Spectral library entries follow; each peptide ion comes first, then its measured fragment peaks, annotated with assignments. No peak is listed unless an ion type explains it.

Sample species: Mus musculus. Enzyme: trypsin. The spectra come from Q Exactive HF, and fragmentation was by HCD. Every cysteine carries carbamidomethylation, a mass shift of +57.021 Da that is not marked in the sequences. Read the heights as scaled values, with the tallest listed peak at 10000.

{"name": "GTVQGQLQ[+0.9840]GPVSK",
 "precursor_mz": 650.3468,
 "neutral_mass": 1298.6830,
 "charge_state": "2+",
 "data": [[129.102, 7926, "y1-H2O"], [130.086, 3117, "y1-NH3"], [131.081, 1015, "a2"], [141.065, 2123, "b2-H2O"], [147.112, 5378, "y1"], [159.076, 2153, "b2"], [216.133, 1290, "y2-H2O"], [234.144, 5837, "y2"], [240.134, 7144, "b3-H2O"], [258.144, 2570, "b3"], [314.144, 527, "int QGQ"], [430.267, 3324, "y4"], [487.287, 8092, "y5"], [512.773, 1861, "y10-H2O^2+"], [571.320, 5719, "y11^2+"], [598.318, 1428, "y6-H2O"], [616.330, 4469, "y6"], [641.332, 1694, "prec-H2O^2+"], [729.409, 4691, "y7"], [840.431, 559, "y8-NH3"], [857.462, 1236, "y8"], [914.492, 10000, "y9"], [1025.530, 3311, "y10-NH3"], [1042.558, 2295, "y10"]]}
Confidence: confident

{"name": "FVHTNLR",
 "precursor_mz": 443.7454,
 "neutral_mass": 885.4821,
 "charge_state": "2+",
 "data": [[120.080, 10000, "immonium F"], [158.092, 556, "y1-NH3"], [175.118, 2217, "y1"], [200.138, 164, "int NL-CO"], [209.138, 263, "int VH-CO"], [211.117, 257, "int HT-CO"], [216.097, 570, "int TN"], [219.148, 4688, "a2"], [221.103, 107, "int HT-H2O"], [228.133, 135, "int NL"], [237.133, 997, "int VH"], [239.113, 799, "int HT"], [247.143, 364, "b2"], [271.174, 512, "y2-NH3"], [288.202, 440, "y2"], [311.673, 4622, "y5-H2O^2+"], [320.678, 5435, "y5^2+"], [329.181, 292, "int TNL"], [353.157, 272, "int HTN"], [361.207, 685, "y6-H2O^2+"], [366.193, 586, "b3-H2O"], [370.212, 472, "y6^2+"], [384.202, 632, "b3"], [402.244, 1359, "y3"], [466.239, 324, "int HTNL"], [485.281, 470, "y4-H2O"], [486.263, 258, "y4-NH3"], [503.291, 7280, "y4"], [622.339, 691, "y5-H2O"], [623.329, 781, "y5-NH3"], [640.349, 6475, "y5"], [739.414, 646, "y6"]]}
Confidence: confident

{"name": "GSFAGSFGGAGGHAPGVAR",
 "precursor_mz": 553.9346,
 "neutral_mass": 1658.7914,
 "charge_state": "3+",
 "data": [[120.081, 10000, "immonium F"], [158.092, 259, "y1-NH3"], [175.118, 1947, "y1"], [216.097, 952, "int AGS"], [228.133, 2496, "int GVA"], [274.117, 1971, "b3-H2O"], [292.129, 661, "b3"], [325.187, 199, "int APGV"], [446.739, 177, "y10^2+"], [475.250, 475, "y11^2+"], [499.296, 2864, "y5"], [503.761, 1144, "y12^2+"], [570.334, 1135, "y6"], [577.294, 674, "y13^2+"], [620.807, 177, "y14^2+"], [649.322, 632, "y15^2+"], [684.843, 527, "y16^2+"], [707.395, 475, "y7"], [764.411, 476, "y8"], [821.431, 1118, "y9"], [892.468, 453, "y10"], [1006.521, 1126, "y12"]]}
Confidence: confident

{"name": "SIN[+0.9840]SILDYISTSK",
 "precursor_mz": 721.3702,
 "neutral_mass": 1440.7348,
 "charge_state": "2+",
 "data": [[129.102, 460, "y1-H2O"], [130.086, 177, "y1-NH3"], [136.075, 691, "immonium Y"], [147.112, 356, "y1"], [173.128, 10000, "a2"], [175.071, 391, "int N[+0.9840]S-CO"], [199.180, 220, "int IL-CO"], [201.123, 1333, "b2"], [203.065, 311, "int N[+0.9840]S"], [227.174, 172, "int IL"], [229.117, 217, "int IN[+0.9840]"], [234.144, 429, "y2"], [279.097, 166, "int DY"], [298.139, 854, "b3-H2O"], [316.150, 610, "b3"], [335.191, 474, "y3"], [342.202, 228, "int ILD"], [385.172, 288, "b4-H2O"], [392.180, 461, "int LDY"], [422.223, 1874, "y4"], [429.231, 216, "int IN[+0.9840]SI"], [479.213, 198, "int DYIS"], [498.254, 212, "b5-H2O"], [505.260, 237, "int ILDY"], [535.308, 706, "y5"], [698.367, 963, "y6"], [813.396, 1367, "y7"], [908.477, 168, "y8-H2O"], [926.480, 1694, "y8"], [1039.566, 649, "y9"], [1126.603, 331, "y10"], [1223.602, 299, "y11-H2O"], [1241.622, 2224, "y11"]]}
Confidence: confident